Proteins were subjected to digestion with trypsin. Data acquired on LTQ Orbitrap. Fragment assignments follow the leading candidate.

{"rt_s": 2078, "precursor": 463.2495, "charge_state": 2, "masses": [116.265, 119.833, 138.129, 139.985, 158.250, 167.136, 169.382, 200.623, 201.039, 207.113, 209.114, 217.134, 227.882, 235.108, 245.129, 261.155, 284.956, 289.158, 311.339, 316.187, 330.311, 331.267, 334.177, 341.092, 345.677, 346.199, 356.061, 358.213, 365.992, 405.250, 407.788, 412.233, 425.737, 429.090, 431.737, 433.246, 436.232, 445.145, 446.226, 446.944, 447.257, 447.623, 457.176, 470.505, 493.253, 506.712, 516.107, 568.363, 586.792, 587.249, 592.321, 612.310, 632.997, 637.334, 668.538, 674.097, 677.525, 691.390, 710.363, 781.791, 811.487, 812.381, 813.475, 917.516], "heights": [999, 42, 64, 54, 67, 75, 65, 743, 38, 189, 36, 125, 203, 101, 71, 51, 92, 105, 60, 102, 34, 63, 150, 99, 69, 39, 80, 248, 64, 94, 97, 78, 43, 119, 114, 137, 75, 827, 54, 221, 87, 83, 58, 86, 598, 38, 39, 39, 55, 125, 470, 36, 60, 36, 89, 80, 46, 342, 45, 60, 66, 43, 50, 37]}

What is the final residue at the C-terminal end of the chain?
R (arginine).

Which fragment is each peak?
y4 436.232, y5 493.253, y6 592.321, y7 691.390, y7^2 346.199, b2 235.108, b3 334.177, b4 433.246, b6 637.334, a2 207.113, a4 405.250

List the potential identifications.
1. YAVVGFGGR (98%)

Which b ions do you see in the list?
b2, b3, b4 and b6.

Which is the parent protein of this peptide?
Vitellogenin domain-containing protein (101743290, A0A8R2M810), residues 3914 to 3922.

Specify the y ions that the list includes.
y4, y5, y6 and y7.